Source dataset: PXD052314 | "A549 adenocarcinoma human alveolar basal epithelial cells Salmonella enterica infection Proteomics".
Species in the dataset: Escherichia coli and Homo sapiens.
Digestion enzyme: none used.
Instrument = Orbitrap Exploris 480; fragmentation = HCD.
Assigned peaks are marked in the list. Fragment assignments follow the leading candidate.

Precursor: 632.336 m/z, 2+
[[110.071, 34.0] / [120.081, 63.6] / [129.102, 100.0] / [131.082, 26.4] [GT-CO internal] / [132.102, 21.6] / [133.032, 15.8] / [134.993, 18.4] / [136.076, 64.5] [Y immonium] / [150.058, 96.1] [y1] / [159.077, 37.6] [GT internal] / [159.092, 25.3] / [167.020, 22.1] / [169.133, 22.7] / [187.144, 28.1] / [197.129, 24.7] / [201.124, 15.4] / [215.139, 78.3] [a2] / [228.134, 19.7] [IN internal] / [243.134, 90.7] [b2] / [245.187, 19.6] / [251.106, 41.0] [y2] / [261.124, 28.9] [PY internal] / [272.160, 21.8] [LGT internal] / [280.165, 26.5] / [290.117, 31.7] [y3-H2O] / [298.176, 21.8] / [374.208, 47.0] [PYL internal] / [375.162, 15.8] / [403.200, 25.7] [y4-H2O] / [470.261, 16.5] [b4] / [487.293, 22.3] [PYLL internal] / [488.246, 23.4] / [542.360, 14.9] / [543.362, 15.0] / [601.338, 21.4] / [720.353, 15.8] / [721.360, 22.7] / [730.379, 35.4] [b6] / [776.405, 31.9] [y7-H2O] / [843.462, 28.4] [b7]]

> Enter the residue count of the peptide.
It has 11 residues.

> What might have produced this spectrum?
IEINPYLLGTM, near certain, 99%